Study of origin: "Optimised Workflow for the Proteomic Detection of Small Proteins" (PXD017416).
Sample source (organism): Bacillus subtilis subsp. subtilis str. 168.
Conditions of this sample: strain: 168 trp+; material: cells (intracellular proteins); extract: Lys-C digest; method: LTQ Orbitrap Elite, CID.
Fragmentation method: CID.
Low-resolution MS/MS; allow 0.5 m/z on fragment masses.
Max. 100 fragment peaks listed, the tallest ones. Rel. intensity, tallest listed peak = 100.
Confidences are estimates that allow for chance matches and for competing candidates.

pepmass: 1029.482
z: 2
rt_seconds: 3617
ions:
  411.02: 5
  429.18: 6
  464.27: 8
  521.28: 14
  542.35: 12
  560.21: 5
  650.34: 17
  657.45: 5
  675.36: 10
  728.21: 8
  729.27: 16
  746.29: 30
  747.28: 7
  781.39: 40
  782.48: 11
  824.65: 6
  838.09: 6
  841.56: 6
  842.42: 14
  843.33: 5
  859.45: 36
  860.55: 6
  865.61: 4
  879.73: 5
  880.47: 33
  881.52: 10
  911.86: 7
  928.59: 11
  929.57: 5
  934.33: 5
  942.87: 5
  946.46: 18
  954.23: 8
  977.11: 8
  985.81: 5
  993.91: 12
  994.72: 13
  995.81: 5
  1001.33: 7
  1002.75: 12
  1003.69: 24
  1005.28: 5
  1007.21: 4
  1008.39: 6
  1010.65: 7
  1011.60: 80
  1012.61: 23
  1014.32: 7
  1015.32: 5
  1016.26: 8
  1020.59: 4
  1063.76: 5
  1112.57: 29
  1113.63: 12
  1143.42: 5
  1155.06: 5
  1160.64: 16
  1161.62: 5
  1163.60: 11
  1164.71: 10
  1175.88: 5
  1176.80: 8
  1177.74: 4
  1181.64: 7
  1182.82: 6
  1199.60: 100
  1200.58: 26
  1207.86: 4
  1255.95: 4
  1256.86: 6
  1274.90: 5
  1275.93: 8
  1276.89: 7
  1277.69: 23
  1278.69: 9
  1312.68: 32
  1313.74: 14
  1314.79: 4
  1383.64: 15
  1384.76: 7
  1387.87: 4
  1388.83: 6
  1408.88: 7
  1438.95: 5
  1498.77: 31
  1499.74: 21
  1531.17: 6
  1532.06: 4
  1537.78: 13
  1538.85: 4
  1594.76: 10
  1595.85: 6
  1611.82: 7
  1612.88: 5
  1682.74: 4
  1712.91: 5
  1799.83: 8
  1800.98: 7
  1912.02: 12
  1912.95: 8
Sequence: [Carbamidomethyl]-NSSTIDALSTMVMEGSMVK (likely, 70%); else something unlisted (unlikely, 30%)
Precursor neutral mass: 2056.949 Da
Peak identities: b4-H2O (429.18); y4 (464.27); y5 (521.28); b5-H2O (542.35); b5 (560.21); y6 (650.34); b6 (675.36); b7-NH3 (729.27); b7 (746.29); b7 isotope (747.28); y7 (781.39); y7 isotope (782.48); b8-H2O (841.56); b8-NH3 (842.42); b8-NH3 isotope (843.33); b8 (859.45); b8 isotope (860.55); y8 (880.47); y8 isotope (881.52); b9-H2O (928.59); b9 (946.46); y9 (1011.60); y9 isotope (1012.61); precursor-H2O++ (1020.59); y10 (1112.57); y10 isotope (1113.63); b11-H2O (1160.64); y11-H2O (1181.64); y11-H2O isotope (1182.82); y11 (1199.60); y11 isotope (1200.58); b12 (1277.69); b12 isotope (1278.69); y12 (1312.68); y12 isotope (1313.74); y13 (1383.64); y13 isotope (1384.76); y14 (1498.77); y14 isotope (1499.74); b14 (1537.78); b14 isotope (1538.85); b15 (1594.76); b15 isotope (1595.85); y15 (1611.82); y15 isotope (1612.88); y16 (1712.91); y17 (1799.83); y17 isotope (1800.98); b18 (1912.02); b18 isotope (1912.95)